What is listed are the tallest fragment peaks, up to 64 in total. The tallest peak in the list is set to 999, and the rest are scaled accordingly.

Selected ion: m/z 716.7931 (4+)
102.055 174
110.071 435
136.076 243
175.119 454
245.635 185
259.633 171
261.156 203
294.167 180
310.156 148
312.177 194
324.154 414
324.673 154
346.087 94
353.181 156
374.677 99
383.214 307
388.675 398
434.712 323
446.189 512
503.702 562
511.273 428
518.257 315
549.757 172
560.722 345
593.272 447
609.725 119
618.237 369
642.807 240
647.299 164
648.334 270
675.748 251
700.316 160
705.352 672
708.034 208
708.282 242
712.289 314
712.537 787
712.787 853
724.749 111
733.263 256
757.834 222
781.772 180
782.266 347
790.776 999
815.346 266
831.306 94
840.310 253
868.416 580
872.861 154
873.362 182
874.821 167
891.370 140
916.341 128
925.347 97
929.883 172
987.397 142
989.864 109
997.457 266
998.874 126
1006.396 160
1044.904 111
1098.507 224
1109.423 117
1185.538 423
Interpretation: HRSHEEDDNDDDDVSTEYGHQAHR
Assignment confidence: firm, 99%
PTMs: none
Elemental formula: C113H162N40O49
Monoisotopic mass: 2863.1414 Da
Error: +0.6 ppm
Explained intensity: 93%
Backbone bonds with an ion: 21 of 23
Source protein: Sarcoplasmic reticulum histidine-rich calcium-binding protein (HRC, P23327)
Protein positions: 297-320
Taxon: Homo sapiens
Precursor neutral mass: 2863.143 Da
Fragment annotation:
* 790.776 = b13(2+)
* 712.787 = p-NH3(4+) 13C
* 712.537 = p-NH3(4+)
* 705.352 = y6
* 868.416 = y7
* 503.702 = b8(2+)
* 446.189 = b7(2+)
* 175.119 = y1
* 593.272 = y10(2+)
* 110.071 = H immonium
* 511.273 = y4
* 1185.538 = y10
* 324.154 = b5(2+)
* 388.675 = b6(2+)
* 618.237 = b10(2+)
* 782.266 = b13-NH3(2+)
* 560.722 = b9(2+)
* 434.712 = y7(2+)
* 518.257 = b4
* 712.289 = p-H2O(4+)
* 383.214 = y3
* 648.334 = y5
* 997.457 = y8
* 815.346 = y14(2+)
* 733.263 = b12(2+)
* 840.310 = b14(2+)
* 675.748 = b11(2+)
* 136.076 = Y immonium
* 642.807 = y11(2+)
* 1098.507 = y9
* 757.834 = y13(2+)
* 312.177 = y2
* 873.362 = b7-H2O
* 294.167 = b2
* 781.772 = b13-H2O(2+)
* 102.055 = E immonium
* 549.757 = y9(2+)
* 929.883 = y16(2+)
* 259.633 = b4(2+)
* 874.821 = b15-H2O(2+)
* 647.299 = b5
* 1006.396 = b8
* 700.316 = y12(2+)
* 353.181 = y6(2+)
* 324.673 = y5(2+)
* 872.861 = y15(2+)
* 987.397 = y17(2+)
* 891.370 = b7
* 998.874 = b17(2+)
* 609.725 = b10-NH3(2+)
* 1109.423 = y19(2+)
* 724.749 = b12-NH3(2+)
* 1044.904 = y18(2+)
* 989.864 = b17-H2O(2+)
* 925.347 = b16-H2O(2+)
* 831.306 = b14-H2O(2+)
* 346.087 = internal DDD

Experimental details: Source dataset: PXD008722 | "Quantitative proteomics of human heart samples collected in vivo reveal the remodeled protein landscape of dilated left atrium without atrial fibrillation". The biological source of the sample is Homo sapiens. Sample conditions: material: right atrium biopsy; clinical group: mitral valve regurgitation; fraction: 5. The peptides result from digestion with trypsin. The mass spectrometer used was Q Exactive, with HCD as the fragmentation method.